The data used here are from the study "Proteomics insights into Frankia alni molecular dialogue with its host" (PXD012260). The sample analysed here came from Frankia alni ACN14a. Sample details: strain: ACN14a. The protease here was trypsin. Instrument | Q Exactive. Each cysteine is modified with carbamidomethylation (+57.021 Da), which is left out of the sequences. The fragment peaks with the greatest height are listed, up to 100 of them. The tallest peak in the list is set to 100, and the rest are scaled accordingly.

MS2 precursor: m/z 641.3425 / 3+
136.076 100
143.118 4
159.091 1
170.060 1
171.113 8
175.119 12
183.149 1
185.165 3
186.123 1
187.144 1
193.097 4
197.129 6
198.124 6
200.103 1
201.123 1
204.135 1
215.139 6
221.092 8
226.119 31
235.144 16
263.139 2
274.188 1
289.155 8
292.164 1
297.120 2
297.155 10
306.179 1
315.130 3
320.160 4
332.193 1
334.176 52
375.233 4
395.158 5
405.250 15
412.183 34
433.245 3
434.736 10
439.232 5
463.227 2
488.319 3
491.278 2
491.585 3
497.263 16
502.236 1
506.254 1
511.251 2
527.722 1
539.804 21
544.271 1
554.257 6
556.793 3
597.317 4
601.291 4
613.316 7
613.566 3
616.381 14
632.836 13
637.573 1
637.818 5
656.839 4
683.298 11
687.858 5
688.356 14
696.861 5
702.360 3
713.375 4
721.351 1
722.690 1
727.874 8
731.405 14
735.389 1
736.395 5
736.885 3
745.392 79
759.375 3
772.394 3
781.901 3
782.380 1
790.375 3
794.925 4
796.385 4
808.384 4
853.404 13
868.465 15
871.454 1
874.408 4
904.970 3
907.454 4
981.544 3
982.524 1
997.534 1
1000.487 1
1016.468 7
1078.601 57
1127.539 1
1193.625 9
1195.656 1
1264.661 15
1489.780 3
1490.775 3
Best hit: IGYVPQADPLHDQLTVR
Assignment confidence: secure
Modified residues: none
Theoretical neutral mass: 1921.0058 Da
Precursor error: -0.0 ppm
Bond coverage: 16 of 16
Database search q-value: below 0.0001
Protein match: ABC transporter ATP-binding protein putative membrane protein (FRAAL1896, Q0RPI5)
Location: 374-390
Order not fixed by the main ion series: none
Peak labels:
Y immonium: 136.076
a2: 143.118
b2: 171.113
y1: 175.119
internal LT-CO: 187.144
internal GY-CO: 193.097
internal VP: 197.129
internal PQ-CO: 198.124
internal QA: 200.103
internal TV: 201.123
internal LT: 215.139
internal GY: 221.092
internal PQ: 226.119
internal YV-CO: 235.144
internal YV: 263.139
y2: 274.188
internal PQA: 297.155
a3: 306.179
internal QAD: 315.130
internal GYV: 320.160
b3: 334.176
y3: 375.233
a4: 405.250
internal PQAD: 412.183
b4: 433.245
y7 2+: 434.736
internal DPLH: 463.227
y4: 488.319
y8 2+: 491.278
y9 2+: 539.804
y10 2+: 597.317
y5: 616.381
y11 2+: 632.836
y12-H2O 2+: 687.858
y12-NH3 2+: 688.356
y12 2+: 696.861
y6: 731.405
y13-NH3 2+: 736.885
y13 2+: 745.392
y14 2+: 794.925
y7: 868.465
y16 2+: 904.970
y8: 981.544
y9: 1078.601
y10: 1193.625
y11: 1264.661
y13: 1489.780
y13 isotope: 1490.775